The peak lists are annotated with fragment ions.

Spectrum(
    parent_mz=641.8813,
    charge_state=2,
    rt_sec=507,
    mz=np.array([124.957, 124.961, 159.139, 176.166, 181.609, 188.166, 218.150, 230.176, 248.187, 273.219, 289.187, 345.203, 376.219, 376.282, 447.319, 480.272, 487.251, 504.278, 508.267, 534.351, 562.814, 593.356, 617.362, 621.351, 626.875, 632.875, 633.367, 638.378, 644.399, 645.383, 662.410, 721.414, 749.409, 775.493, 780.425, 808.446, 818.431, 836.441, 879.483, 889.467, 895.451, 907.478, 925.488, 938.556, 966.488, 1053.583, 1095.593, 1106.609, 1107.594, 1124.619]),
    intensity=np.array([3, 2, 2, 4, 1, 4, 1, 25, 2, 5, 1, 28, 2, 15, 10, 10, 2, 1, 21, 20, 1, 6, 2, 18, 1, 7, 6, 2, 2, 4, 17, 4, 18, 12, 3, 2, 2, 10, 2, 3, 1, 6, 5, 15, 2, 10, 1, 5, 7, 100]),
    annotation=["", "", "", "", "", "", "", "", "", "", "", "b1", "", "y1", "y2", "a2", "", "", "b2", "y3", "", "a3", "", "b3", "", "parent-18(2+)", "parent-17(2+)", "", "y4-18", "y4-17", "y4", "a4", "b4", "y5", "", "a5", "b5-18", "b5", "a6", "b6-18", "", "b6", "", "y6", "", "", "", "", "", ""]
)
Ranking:
* [+229.1629]-DYLQSAK[+229.1629] [99%]
Modifications: a TMT 6/10/11-plex tag on the N-terminus and a TMT 6/10/11-plex tag on K7 | Molecular formula: C52[13C]8H97N11[15N]2O17 | Monoisotopic mass: 1281.7334 Da | Precursor mass error: +11.4 ppm | Share of listed intensity explained: 55% | Backbone bonds with an ion: 6 of 6 | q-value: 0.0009 | From protein: D-tagatose-1,6-bisphosphate aldolase subunit GatY (gatY, Q8X4R2) | Residues: 258-264 | Precursor neutral mass: 1281.748 Da

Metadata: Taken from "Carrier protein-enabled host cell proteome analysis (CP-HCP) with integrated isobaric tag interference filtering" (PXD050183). organism=Escherichia coli. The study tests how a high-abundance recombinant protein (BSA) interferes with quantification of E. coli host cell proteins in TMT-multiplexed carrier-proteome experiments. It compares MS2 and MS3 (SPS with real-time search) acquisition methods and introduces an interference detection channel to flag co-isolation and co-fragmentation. Conditions of this sample: strain: DH5-alpha; material: cell lysate digest; medium: LB broth. Proteins were subjected to digestion with trypsin. The measurements used Orbitrap Fusion as the mass spectrometer and HCD for fragmentation.